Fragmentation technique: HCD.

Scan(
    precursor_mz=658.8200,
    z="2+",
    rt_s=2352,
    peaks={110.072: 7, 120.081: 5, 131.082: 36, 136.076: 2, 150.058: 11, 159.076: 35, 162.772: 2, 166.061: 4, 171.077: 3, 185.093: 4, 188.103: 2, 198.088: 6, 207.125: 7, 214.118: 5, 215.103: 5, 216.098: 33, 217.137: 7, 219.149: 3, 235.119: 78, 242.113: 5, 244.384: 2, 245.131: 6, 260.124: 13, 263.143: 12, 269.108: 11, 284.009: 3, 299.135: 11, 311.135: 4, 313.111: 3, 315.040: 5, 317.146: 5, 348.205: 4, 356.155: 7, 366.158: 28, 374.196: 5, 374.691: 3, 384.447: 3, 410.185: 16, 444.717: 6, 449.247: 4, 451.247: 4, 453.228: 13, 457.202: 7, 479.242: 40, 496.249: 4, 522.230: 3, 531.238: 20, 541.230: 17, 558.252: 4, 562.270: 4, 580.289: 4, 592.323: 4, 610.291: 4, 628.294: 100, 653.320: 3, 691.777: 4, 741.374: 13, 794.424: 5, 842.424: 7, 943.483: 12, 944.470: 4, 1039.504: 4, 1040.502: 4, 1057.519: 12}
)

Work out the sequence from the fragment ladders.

Precursor m/z = 658.8200, charge = 2+, neutral mass = 1315.625 Da.

Stepping through the y ions from the C-terminus, beginning from water plus a proton (19.018):
y1 150.058: +131.040 = M
y2 263.143: +113.085 = L/I
y4 531.238: +268.095 = a gap that may be H + M (this step gives no order)
y5 628.294: +97.056 = P
y6 741.374: +113.080 = L/I
y7 842.424: +101.050 = T
y8 943.483: +101.059 = T
y9 1057.519: +114.036 = N
From the last y ion up to MH+: 259.11 = a gap that may be C(+57.02) + V, or M + Q (this step gives no order)

The b series is read from the N-terminus and starts from a proton (1.007):
b2 159.076: +158.069 = a gap that may be A + S, or G + T (this step gives no order)
b3 260.124: +101.048 = T

These singly charged ions give only part of the sequence: [158.069 Da]TNTTLP[268.095 Da]LM. I and L are not distinguished.

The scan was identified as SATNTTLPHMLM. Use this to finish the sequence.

158.069 = SA (calculated 158.069)
268.095 = HM (calculated 268.099)
Total: 1315.626 Da calculated, 1315.625 Da from the precursor.

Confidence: almost certain, 99%
Fragment annotation: {"immonium H": 110.07, "a2": 131.08, "y1": 150.06, "b2": 159.08, "TN-CO internal": 188.10, "TN-H2O internal": 198.09, "PH-CO internal": 207.13, "TN internal": 216.10, "PH internal": 235.12, "b3-H2O": 242.11, "y2-H2O": 245.13, "b3": 260.12, "y2": 263.14, "HM internal": 269.11, "TNT-H2O internal": 299.14, "TNT internal": 317.15, "LPH internal": 348.21, "b4-H2O": 356.16, "PHM internal": 366.16, "TLPH internal": 449.25, "b9-H2O 2+": 453.23, "b5-H2O": 457.20, "LPHM internal": 479.24, "y4": 531.24, "b6-H2O": 558.25, "y5": 628.29, "y6": 741.37, "y7": 842.42, "y8": 943.48, "y9-H2O": 1039.50, "y9-H2O iso1": 1040.50, "y9": 1057.52}